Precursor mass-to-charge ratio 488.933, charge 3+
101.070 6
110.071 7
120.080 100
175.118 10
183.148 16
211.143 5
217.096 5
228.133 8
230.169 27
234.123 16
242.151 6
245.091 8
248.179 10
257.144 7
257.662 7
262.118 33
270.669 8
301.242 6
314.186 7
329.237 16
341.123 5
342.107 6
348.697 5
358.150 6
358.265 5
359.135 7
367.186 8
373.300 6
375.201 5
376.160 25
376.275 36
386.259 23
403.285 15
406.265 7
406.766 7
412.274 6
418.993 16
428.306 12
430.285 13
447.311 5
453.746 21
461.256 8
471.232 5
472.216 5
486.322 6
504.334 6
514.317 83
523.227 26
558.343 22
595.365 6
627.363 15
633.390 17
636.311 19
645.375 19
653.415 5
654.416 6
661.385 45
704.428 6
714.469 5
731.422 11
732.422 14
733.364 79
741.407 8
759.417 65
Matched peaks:
101.070  immonium Q
120.080  immonium F
175.118  y1
183.148  int PL-CO
211.143  int PL
228.133  int VQ
230.169  intact tag
262.118  y4++
358.265  a2
367.186  y6++
375.201  int VQF
386.259  b2
486.322  a3
514.317  b3
523.227  y4
633.390  a4
636.311  y5
661.385  b4
704.428  a5
732.422  b5
733.364  y6
Candidates, best first:
- [+229.1629]-GVQFAPLSTC[+57.0215]R (firm, 98%)
Explained intensity: 53%
Bonds covered: 7 of 10
Protein match: Alkylglycerone-phosphate synthase (AGPS, A0ABI7ZJI6)
Location: 613-623
Measured neutral mass: 1463.777 Da
Residues the ladder does not order: G1-V2, S8-C10

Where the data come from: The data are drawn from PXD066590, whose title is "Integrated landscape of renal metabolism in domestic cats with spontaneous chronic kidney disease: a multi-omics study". The specimen is from Felis catus. The study profiles metabolic reprogramming in the kidneys of domestic cats with spontaneous chronic kidney disease, comparing healthy controls, early-stage (IRIS 1/2) and late-stage (IRIS 3/4) CKD. Renal cortex and medulla proteomes were measured with TMT 6-plex multiplexing, with pooled reference channels in every set, alongside serum metabolomics and tissue RNA-seq. The sample: material: kidney cortex. The proteins were cleaved with trypsin. What were the spectra measured on? Orbitrap Fusion Lumos.